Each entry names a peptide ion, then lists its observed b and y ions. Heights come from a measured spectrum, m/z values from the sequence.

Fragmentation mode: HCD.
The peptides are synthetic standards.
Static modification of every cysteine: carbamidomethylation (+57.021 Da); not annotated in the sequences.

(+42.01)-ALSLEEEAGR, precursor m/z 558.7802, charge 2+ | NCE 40
175.119 999 y1
227.139 519 b2
232.140 190 y2
303.178 440 y3
314.171 100 b3
432.220 350 y4
561.263 529 y5
690.305 829 y6
803.389 519 y7
890.421 619 y8

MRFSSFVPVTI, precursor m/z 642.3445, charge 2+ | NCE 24
132.102 30 y1
233.150 370 y2
428.213 40 b7++
429.271 529 y4
476.739 150 b8++
526.273 60 b9++
528.339 20 y5
576.797 130 b10++
756.350 60 b6
855.418 999 b7
1051.539 410 b9
1152.587 50 b10

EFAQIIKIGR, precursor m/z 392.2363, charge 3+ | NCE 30
175.119 110 y1
232.140 320 y2
237.163 240 y4++
277.118 10 b2
293.705 150 y5++
345.224 679 y3
350.247 320 y6++
414.277 210 y7++
449.795 799 y8++
473.319 999 y4
523.329 60 y9++
586.404 879 y5
699.488 589 y6
827.546 40 y7

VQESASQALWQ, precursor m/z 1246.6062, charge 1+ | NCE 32
147.076 160 y1
228.134 559 b2
333.156 569 y2
357.177 300 b3
444.209 150 b4
446.240 70 y3
515.246 360 b5
602.278 140 b6
645.336 70 y5
730.337 240 b7
801.374 999 b8
914.458 300 b9

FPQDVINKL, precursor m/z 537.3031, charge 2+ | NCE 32
132.102 40 y1
245.128 130 b2
260.197 200 y2
373.187 40 b3
374.240 180 y3
415.243 20 y7++
463.769 999 y8++
487.324 110 y4
488.214 130 b4
586.392 80 y5
587.282 190 b5
700.366 130 b6
701.419 190 y6
814.409 70 b7
829.478 180 y7
926.531 120 y8
942.504 10 b8

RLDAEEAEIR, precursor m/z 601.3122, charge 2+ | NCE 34
175.119 430 y1
270.192 60 b2
288.203 999 y2
385.219 380 b3
393.193 20 b7++
456.257 20 b4
488.283 160 y4
585.299 120 b5
617.325 100 y5
714.342 250 b6
746.368 10 y6
785.379 190 b7
817.405 410 y7
914.421 859 b8
932.432 180 y8
1027.505 90 b9
1045.516 130 y9

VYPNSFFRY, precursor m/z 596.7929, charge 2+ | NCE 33
182.081 190 y1
263.139 90 b2
338.182 30 y2
465.727 549 y7++
485.251 90 y3
547.259 40 y8++
632.319 80 y4
719.351 360 y5
833.394 410 y6
930.447 999 y7
1093.510 20 y8

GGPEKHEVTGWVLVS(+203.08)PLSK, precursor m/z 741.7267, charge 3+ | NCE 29
147.113 30 y1
234.145 90 y2
341.146 140 b4
368.175 50 b7++
417.709 170 b8++
444.282 669 y4
468.233 110 b9++
469.241 130 b5
496.743 180 b10++
589.783 999 b11++
606.299 40 b6
639.317 999 b12++
695.859 460 b13++
734.393 140 y5
735.342 150 b7
745.394 110 b14++
833.461 250 y6
834.410 370 b8
935.458 160 b9
946.546 470 y7
992.480 190 b10
1045.614 180 y8
1178.559 200 b11
1277.627 110 b12
1288.715 30 y10
1390.711 50 b13
1489.780 160 b14

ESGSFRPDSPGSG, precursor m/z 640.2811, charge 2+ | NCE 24
163.071 260 y2
217.082 100 b2
220.093 20 y3
274.103 20 b3
317.146 999 y4
361.135 40 b4
404.178 140 y5
482.212 10 b9++
503.733 10 y10++
508.204 20 b5
530.738 60 b10++
532.244 70 y11++
559.249 120 b11++
575.760 60 y12++
602.765 280 b12++
616.257 210 y7
664.305 180 b6
772.358 130 y8
876.385 100 b8
919.427 100 y9
963.417 420 b9
1006.459 50 y10
1063.480 150 y11
1117.491 90 b11
1150.512 20 y12